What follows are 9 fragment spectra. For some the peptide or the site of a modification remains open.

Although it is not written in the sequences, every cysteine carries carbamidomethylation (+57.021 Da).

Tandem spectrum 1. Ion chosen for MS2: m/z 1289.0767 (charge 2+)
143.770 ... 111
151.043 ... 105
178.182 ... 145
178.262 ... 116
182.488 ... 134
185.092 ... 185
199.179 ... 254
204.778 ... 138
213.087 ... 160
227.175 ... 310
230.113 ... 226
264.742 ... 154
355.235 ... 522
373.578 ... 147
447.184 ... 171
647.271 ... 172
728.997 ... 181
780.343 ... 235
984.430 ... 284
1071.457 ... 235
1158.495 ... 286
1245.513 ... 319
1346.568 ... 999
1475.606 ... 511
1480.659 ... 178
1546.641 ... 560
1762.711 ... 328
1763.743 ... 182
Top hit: IIQTPDFSEAETSSSGFSDETSNK - 90%
Modified residues: none
Matched intensity: 76%
Cleavages seen: 11 of 23
Labelled peaks:
185.092,int(PD-CO)
199.179,a2
213.087,int(PD)
227.175,b2
230.113,int(QT)
355.235,b3
447.184,int(PDFS)
780.343,y7
984.430,y9
1071.457,y10
1158.495,y11
1245.513,y12
1346.568,y13
1475.606,y14
1546.641,y15
1762.711,y17

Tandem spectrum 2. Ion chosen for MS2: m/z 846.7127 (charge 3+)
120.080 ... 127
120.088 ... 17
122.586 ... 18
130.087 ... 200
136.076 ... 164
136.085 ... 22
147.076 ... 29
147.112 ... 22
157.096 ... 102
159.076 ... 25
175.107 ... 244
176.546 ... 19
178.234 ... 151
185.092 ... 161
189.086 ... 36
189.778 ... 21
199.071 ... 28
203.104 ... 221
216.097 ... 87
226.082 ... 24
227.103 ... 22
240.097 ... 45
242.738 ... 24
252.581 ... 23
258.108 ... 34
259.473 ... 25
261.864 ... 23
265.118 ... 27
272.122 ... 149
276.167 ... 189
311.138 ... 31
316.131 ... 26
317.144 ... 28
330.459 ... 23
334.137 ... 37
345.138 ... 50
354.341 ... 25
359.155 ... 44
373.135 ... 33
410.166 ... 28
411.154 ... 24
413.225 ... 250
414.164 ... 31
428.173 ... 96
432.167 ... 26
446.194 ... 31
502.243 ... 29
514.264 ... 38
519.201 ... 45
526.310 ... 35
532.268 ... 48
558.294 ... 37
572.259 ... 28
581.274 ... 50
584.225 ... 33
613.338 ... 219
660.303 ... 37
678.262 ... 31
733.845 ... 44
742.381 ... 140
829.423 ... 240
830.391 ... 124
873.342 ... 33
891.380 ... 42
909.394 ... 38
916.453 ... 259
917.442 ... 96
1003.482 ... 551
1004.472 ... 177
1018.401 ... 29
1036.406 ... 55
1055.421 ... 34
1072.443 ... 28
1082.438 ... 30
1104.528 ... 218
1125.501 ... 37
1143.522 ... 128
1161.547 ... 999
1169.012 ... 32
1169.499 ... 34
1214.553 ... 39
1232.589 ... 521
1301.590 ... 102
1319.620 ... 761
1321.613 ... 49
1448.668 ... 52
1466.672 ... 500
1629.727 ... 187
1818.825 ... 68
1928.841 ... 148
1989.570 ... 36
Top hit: TTSSSEQSTYFSAGTSSSESIHTR - 99%
Modified residues: none
Matched intensity: 77%
Cleavages seen: 15 of 23
Labelled peaks:
120.080,immonium F
136.076,immonium Y
159.076,int(SA)
175.107,a2
185.092,b2-H2O
189.086,int(TS)
203.104,b2
216.097,int(QS)
240.097,int(EQ-H2O)
258.108,int(EQ)
265.118,int(TY)
272.122,b3-H2O
276.167,y2
311.138,int(YF)
317.144,int(QST)
345.138,int(SEQ)
359.155,b4-H2O
413.225,y3
446.194,b5-H2O
502.243,y9^2
526.310,y4
581.274,y11^2
613.338,y5
660.303,y13^2
733.845,y14^2
742.381,y6
829.423,y7
891.380,b9-H2O
909.394,b9
916.453,y8
1003.482,y9
1055.421,b10-NH3
1072.443,b10
1104.528,y10
1143.522,y11-H2O
1161.547,y11
1232.589,y12
1301.590,y13-H2O
1319.620,y13
1448.668,y14-H2O
1466.672,y14
1629.727,y15
1928.841,y18-NH3

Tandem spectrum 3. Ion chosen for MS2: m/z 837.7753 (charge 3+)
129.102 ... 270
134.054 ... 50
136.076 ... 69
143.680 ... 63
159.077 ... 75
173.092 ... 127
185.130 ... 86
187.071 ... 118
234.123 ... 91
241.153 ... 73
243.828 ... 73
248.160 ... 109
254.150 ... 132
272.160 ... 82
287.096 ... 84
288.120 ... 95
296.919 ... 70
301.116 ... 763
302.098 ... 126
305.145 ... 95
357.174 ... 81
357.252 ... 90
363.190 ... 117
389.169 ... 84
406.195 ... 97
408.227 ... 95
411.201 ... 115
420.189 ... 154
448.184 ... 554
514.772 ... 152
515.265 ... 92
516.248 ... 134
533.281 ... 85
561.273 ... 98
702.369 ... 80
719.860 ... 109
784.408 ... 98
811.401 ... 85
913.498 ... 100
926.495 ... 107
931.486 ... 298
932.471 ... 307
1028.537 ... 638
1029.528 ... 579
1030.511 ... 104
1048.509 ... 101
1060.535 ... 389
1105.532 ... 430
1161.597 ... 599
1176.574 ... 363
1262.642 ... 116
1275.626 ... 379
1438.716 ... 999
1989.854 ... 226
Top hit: DANFIVTAIKPAQNPPAAAASTNTK - 90%
Modified residues: none
Matched intensity: 47%
Cleavages seen: 9 of 24
Labelled peaks:
129.102,y1-H2O
159.077,a2
173.092,y3-NH3^2
187.071,b2
248.160,y2
254.150,int(VTA-H2O)
272.160,int(VTA)
301.116,b3
408.227,int(PPAAA)
411.201,int(PAQN)
420.189,a4
448.184,b4
514.772,y11^2
561.273,b5
719.860,y15^2
926.495,y19^2
931.486,y10
1028.537,y11
1438.716,y15

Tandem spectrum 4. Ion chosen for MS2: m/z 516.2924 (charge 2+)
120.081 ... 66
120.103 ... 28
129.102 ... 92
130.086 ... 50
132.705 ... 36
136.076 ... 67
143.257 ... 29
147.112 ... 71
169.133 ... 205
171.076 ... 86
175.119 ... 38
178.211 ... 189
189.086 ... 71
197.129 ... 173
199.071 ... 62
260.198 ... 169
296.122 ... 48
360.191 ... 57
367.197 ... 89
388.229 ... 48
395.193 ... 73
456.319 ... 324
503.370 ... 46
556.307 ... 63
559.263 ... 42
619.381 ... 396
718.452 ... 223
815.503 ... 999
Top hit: ESPVYPVIK - 99%
Modified residues: none
Matched intensity: 80%
Cleavages seen: 6 of 8
Labelled peaks:
129.102,y1-H2O
130.086,y1-NH3
136.076,immonium Y
147.112,y1
169.133,int(PV-CO)
189.086,a2
197.129,int(PV)
199.071,b2-H2O
260.198,y2
296.122,b3-H2O
360.191,int(PVY)
395.193,b4-H2O
456.319,y4
619.381,y5
718.452,y6
815.503,y7

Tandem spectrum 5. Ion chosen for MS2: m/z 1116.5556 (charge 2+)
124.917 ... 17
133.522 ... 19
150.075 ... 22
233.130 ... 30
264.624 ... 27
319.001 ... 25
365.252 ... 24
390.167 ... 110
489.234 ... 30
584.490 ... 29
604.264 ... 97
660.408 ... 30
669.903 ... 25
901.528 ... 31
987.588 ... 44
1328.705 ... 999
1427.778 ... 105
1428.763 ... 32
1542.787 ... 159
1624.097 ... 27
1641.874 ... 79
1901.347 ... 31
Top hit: NSPYEVDVPEDEVVGTTILR - 90%
Modified residues: none
Matched intensity: 83%
Cleavages seen: 6 of 19
Labelled peaks:
390.167,int(PYE)
489.234,int(PYEV)
604.264,int(PYEVD)
660.408,y6
987.588,y9
1328.705,y12
1427.778,y13
1542.787,y14
1641.874,y15

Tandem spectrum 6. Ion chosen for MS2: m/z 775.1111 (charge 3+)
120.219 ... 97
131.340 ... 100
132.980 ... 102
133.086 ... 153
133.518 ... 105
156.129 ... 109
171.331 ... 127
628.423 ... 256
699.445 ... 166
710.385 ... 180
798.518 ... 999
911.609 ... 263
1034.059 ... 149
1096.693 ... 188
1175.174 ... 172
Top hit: SM[Oxidation]AGNIIPAIATANAIVAGLAVLR - 60%
Labelled peaks:
628.423,y6
699.445,y7
798.518,y8
911.609,y9
1096.693,y11

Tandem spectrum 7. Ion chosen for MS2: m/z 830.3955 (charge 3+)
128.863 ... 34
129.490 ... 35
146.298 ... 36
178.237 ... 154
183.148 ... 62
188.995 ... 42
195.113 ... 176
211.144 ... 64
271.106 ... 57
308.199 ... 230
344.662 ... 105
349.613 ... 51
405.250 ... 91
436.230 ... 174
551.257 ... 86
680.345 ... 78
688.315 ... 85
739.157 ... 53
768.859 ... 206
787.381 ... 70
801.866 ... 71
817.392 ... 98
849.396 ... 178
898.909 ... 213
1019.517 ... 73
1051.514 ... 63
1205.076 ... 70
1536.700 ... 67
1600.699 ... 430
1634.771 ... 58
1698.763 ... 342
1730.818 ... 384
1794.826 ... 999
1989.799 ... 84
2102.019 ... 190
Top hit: GGSVSPPLPPPPM[Oxidation]DDELVHDGFGR - 90%
Modified residues: oxidation on M13
Matched intensity: 66%
Cleavages seen: 8 of 23
Labelled peaks:
183.148,int(PL-CO)
195.113,int(PP)
211.144,int(PL)
308.199,int(PPL)
344.662,y6^2
405.250,int(PPLP)
436.230,y4
551.257,y5
688.315,y6
787.381,y7
849.396,y15^2
1051.514,y19^2
1536.700,y14-CH4SO
1600.699,y14
1730.818,y16-CH4SO
1794.826,y16
2102.019,y19

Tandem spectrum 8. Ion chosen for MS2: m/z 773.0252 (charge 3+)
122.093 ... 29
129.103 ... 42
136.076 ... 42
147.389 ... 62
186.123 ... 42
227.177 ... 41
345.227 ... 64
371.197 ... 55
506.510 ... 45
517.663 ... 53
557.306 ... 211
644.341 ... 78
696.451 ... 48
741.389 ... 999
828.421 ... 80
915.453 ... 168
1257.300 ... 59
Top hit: GKPSPISEMSDSDASSPSPDLGR - 90%
Modified residues: none
Matched intensity: 80%
Cleavages seen: 7 of 22
Labelled peaks:
186.123,b2
345.227,y3
371.197,y7^2
557.306,y5
644.341,y6
741.389,y7
828.421,y8
915.453,y9

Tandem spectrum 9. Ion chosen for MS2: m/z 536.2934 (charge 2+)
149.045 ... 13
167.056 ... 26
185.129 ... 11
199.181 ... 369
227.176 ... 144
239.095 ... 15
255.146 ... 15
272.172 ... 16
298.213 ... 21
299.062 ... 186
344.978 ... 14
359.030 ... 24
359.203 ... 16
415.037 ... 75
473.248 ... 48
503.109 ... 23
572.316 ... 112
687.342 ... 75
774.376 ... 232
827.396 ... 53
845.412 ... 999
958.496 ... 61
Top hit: LIASDVNSPR - 99%
Modified residues: none
Matched intensity: 85%
Cleavages seen: 8 of 9
Labelled peaks:
185.129,int(IA)
199.181,a2
227.176,b2
255.146,y2-NH3
272.172,y2
298.213,b3
359.203,y3
473.248,y4
572.316,y5
687.342,y6
774.376,y7
827.396,y8-H2O
845.412,y8
958.496,y9

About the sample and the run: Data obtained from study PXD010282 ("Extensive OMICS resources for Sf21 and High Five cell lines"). The study's record names Spodoptera frugiperda and Trichoplusia ni. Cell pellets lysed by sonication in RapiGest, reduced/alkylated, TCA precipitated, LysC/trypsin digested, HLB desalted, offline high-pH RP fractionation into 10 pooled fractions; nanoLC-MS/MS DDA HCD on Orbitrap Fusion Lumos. Digestion was done with trypsin. These are deconvoluted peaks, so an ion of higher charge, the precursor included, can appear at its 1+ m/z.